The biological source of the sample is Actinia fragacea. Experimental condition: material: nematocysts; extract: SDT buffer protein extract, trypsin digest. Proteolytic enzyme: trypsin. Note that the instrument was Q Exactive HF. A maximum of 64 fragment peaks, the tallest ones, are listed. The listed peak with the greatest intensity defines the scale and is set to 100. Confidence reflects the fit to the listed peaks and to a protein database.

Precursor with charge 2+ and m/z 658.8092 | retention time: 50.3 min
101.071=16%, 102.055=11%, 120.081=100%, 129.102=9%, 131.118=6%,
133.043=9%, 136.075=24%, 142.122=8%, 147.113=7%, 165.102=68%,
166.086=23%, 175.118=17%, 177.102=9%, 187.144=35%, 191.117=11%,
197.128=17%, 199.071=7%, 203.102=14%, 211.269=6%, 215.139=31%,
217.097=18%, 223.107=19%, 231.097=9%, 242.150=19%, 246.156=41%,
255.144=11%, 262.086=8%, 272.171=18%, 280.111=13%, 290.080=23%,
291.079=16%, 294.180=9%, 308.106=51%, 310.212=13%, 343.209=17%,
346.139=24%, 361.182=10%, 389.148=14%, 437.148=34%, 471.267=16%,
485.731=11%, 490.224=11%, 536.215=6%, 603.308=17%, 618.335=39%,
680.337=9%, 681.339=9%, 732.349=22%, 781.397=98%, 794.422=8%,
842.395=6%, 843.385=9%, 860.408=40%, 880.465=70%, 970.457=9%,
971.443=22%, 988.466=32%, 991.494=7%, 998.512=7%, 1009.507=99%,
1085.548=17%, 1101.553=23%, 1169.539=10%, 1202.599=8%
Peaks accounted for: 101.071 -> imm Q; 102.055 -> imm E; 120.081 -> imm F; 133.043 -> imm C(cam); 136.075 -> imm Y; 175.118 -> y1; 255.144 -> y2-NH3; 262.086 -> int C(+57.02)E-CO; 272.171 -> y2; 280.111 -> a2; 290.080 -> int C(+57.02)E; 308.106 -> b2; 343.209 -> y3; 389.148 -> int C(+57.02)EV; 437.148 -> b3; 471.267 -> y4; 536.215 -> b4; 618.335 -> y5; 781.397 -> y6; 880.465 -> y7; 991.494 -> y8-H2O; 1009.507 -> y8; 1169.539 -> y9
Shortlist: {"FC(+57.02)EVYFQAPR": "99%"}
PTMs: carbamidomethylation on C2 | Molecular formula: C61H85N15O16S | Mass error: +1.4 ppm | Backbone bonds with an ion: 9 of 9 | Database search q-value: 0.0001 | Protein match: Malectin-A-like (LOC116290350, A0A6P8HDU1) | Position in protein: 104-113 | Measured neutral mass: 1315.604 Da | Order not shown by the fragments: none